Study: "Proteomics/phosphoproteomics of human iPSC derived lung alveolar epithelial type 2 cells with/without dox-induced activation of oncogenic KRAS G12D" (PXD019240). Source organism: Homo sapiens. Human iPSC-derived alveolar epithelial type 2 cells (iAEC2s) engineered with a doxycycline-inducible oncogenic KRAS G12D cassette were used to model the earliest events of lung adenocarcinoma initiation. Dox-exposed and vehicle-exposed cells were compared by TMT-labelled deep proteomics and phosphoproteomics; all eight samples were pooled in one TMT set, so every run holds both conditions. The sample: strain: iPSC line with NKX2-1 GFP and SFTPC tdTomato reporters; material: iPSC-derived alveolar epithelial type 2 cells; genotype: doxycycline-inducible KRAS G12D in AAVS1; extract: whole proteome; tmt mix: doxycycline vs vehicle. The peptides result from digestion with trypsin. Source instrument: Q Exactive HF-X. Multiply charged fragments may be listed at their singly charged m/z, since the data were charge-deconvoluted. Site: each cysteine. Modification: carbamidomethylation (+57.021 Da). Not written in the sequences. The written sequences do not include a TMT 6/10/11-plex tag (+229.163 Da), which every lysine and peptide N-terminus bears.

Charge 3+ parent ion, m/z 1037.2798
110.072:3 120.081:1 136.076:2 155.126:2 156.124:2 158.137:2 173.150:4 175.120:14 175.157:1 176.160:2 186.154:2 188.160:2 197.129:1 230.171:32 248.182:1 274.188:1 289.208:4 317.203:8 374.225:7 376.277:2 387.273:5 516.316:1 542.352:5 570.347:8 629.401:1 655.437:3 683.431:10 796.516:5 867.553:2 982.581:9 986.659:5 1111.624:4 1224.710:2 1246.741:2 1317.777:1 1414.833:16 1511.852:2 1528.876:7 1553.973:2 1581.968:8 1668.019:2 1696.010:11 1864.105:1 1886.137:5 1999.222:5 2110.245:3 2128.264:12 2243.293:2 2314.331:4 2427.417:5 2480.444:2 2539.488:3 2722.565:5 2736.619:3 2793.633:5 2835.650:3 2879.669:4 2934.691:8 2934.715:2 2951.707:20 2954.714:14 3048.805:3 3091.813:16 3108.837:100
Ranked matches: {"SGPVILADEIKNPAMEKLELVR": "99%"}
Monoisotopic mass: 3108.8189 Da
Error: -0.4 ppm
Explained intensity: 52%
Cleavages seen: 19 of 21
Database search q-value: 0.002
From protein: Arfaptin-1 (ARFIP1, P53367)
Location: 108-129
Protein's organism: Homo sapiens
Residues whose order the peaks leave open: P3-V4, M15-E16
Assignments:
175.120: y1
197.129: int PV
230.171: cleaved tag
274.188: y2
289.208: a1
317.203: b1
374.225: b2
387.273: y3
516.316: y4
542.352: a4
570.347: b4
629.401: y5
655.437: a5
683.431: b5
796.516: b6
867.553: b7
982.581: b8
986.659: y6
1111.624: b9
1224.710: b10
1246.741: y8
1317.777: y9
1414.833: y10
1511.852: y11-NH3
1528.876: y11
1553.973: a11
1581.968: b11
1668.019: a12
1696.010: b12
1864.105: b14
1886.137: y12
1999.222: y13
2110.245: y14-H2O
2128.264: y14
2243.293: y15
2314.331: y16
2427.417: y17
2736.619: y20
2793.633: y21